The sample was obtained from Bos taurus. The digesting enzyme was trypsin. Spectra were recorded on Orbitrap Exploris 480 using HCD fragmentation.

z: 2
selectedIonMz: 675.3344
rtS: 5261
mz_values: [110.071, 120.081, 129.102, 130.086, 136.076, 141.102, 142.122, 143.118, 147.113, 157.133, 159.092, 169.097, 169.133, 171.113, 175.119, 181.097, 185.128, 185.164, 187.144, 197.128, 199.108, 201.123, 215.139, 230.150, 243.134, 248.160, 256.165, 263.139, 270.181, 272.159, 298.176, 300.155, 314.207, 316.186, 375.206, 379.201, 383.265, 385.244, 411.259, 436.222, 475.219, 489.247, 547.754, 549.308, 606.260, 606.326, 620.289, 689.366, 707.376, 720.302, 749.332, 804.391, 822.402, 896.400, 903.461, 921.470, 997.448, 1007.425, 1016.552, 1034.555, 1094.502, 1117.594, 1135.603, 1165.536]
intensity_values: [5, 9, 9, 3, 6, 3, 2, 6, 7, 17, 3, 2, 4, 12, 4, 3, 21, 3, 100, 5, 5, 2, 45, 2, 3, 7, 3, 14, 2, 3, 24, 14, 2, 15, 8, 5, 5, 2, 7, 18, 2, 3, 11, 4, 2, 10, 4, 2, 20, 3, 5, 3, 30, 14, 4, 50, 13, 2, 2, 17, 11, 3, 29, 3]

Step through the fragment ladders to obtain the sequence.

The precursor, m/z 675.3344 with charge state 2+, has neutral mass 1348.654 Da.

We read the y series from the C-terminus, starting from water plus a proton (19.018):
y1 147.113: +128.095 = K
y3 375.206: +228.093 = a gap that fits D + L/I, or E + V, or M + P, or N + N (order open)
y4 489.247: +114.041 = N
y5 620.289: +131.042 = M
y6 749.332: +129.043 = E
y7 896.400: +147.068 = F
y8 997.448: +101.048 = T
y9 1094.502: +97.054 = P
y10 1165.536: +71.034 = A
Mass difference, last y ion to MH+: 184.13 = a gap that fits A + L/I (order open)

Starting from a proton (1.007), the b series reads from the N-terminus:
b2 185.128: +184.121 = a gap that fits A + L/I (order open)
b3 256.165: +71.037 = A

Combined: [184.121]APTFEMN[228.093]K. These steps give only the mass of each gap.

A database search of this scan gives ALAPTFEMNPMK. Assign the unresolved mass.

184.121 = AL (calculated 184.121)
228.093 = PM (calculated 228.093)
Peptide mass: 1348.652 Da (calculated).

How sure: 99%
What each peak is:
imm F: 120.081
y1-H2O: 129.102
y1-NH3: 130.086
y1: 147.113
a2: 157.133
b2: 185.128
b3: 256.165
y3: 375.206
internal PTFE: 475.219
y4: 489.247
y9(2+): 547.754
internal PTFEM: 606.260
y5: 620.289
internal PTFEMN: 720.302
y6: 749.332
y7: 896.400
y8: 997.448
y9: 1094.502
y10: 1165.536